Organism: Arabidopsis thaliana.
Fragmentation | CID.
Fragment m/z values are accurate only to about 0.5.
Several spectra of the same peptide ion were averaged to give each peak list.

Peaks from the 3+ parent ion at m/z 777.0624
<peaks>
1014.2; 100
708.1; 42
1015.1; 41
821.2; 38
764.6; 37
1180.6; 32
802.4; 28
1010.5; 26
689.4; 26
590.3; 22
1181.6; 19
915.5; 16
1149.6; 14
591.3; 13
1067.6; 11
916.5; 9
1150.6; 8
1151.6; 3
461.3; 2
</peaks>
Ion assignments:
y5+ 590.3
y6+ +V 689.4
y7+ +I 802.4
y8+ +L 915.5
y10+ +PH 1149.6
b8+ 1010.5
b9+ +G 1067.6
b10+ +L 1180.6
b12++ +PH 708.1
b13++ +L 764.6
b14++ +I 821.2
b18++ 1014.2
y8+ isotope 916.5
y10+ isotope 1150.6
b10+ isotope 1181.6
Match: [iTRAQ4plex]-YGLLC[Carbamidomethyl]GSDGLPHLIVN[Deamidated]GDQR
Assignment confidence: 0.85
Close rivals: other (0.15)
Modifications: an iTRAQ 4-plex tag on the N-terminus, carbamidomethylation on C5 and deamidation on N16
Elemental formula: C98[13C]3H161N28[15N]O32S
Monoisotopic mass: 2328.1654 Da
Order not fixed by the main ion series: Y1-D8, P11-H12, N16-D18, Q19-R20